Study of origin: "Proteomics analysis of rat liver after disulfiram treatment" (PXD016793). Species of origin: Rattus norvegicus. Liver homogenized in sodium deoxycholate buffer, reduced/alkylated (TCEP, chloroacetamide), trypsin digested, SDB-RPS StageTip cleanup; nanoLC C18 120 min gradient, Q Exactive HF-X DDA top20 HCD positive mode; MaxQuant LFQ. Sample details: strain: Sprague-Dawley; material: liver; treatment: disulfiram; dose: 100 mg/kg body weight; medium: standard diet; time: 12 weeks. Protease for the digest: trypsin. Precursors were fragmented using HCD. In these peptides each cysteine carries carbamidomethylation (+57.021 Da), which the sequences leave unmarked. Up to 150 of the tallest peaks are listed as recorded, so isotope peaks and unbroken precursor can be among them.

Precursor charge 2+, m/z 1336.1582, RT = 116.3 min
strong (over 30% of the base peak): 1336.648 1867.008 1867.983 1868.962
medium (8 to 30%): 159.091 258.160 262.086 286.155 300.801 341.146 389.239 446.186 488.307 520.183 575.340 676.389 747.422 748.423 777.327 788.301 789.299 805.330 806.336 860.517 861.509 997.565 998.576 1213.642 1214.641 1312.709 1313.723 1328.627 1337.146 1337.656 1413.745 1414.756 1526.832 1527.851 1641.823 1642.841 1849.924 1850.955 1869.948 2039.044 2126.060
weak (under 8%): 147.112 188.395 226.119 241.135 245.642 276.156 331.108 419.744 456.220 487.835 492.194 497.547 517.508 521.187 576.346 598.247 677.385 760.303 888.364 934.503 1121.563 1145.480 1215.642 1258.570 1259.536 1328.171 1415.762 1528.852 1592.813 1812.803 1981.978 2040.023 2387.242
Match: WVCTSGNPQDLTVTDHLATSVLEK (high)
Formula: C115H183N31O40S
Precursor error: +2.2 ppm
Intensity explained: 45%
Cleavages seen: 16 of 23
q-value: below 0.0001
Protein: Urocanate hydratase (Uroc1, D3ZIC2)
Organism: Rattus norvegicus
Order not shown by the fragments: W1-V2, T4-N7, P8-D10, T14-D15
Fragment ions: 147.112 is y1, 159.091 is imm. W, 226.119 is int. PQ, 258.160 is a2, 262.086 is int. CT, 276.156 is y2, 286.155 is b2, 341.146 is int. PQD, 389.239 is y3, 446.186 is b3, 488.307 is y4, 575.340 is y5, 576.346 is y5 iso1, 676.389 is y6, 747.422 is y7, 748.423 is y7 iso1, 788.301 is b7-NH3, 789.299 is b7-NH3 iso1, 805.330 is b7, 806.336 is b7 iso1, 860.517 is y8, 997.565 is y9, 998.576 is y9 iso1, 1145.480 is b10, 1213.642 is y11, 1214.641 is y11 iso1, 1215.642 is y11 iso2, 1258.570 is b11, 1312.709 is y12, 1313.723 is y12 iso1, 1413.745 is y13, 1414.756 is y13 iso1, 1415.762 is y13 iso2, 1526.832 is y14